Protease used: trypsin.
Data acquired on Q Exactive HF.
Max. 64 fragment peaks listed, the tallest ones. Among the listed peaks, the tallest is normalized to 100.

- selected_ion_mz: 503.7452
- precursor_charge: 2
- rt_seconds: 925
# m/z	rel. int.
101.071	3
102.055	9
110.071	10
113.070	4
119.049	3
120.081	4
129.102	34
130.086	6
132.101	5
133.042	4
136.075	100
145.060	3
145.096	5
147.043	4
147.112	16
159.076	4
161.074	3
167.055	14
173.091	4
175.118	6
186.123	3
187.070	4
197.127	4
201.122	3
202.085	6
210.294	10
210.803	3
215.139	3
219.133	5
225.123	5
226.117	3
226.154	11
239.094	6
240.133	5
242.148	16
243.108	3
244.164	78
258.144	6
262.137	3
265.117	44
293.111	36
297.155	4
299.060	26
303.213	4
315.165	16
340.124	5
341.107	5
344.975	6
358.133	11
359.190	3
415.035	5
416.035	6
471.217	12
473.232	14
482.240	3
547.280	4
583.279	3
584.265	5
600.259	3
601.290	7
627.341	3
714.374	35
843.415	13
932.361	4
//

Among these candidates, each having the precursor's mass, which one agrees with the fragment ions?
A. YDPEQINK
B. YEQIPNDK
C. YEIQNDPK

Pick C, YEIQNDPK. Matched b and y fragment ions: 2 for A, 6 for B and 8 for C.

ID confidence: 0.99
Annotation: immonium Q (101.071), immonium E (102.055), y1-H2O (129.102), y1-NH3 (130.086), immonium Y (136.075), y1 (147.112), y2-H2O (226.154), internal IQ (242.148), internal QN (243.108), y2 (244.164), a2 (265.117), b2 (293.111), internal QND (358.133), y3 (359.190), internal IQND (471.217), y4 (473.232), y5-H2O (583.279), y5-NH3 (584.265), y5 (601.290), y6 (714.374), y7 (843.415)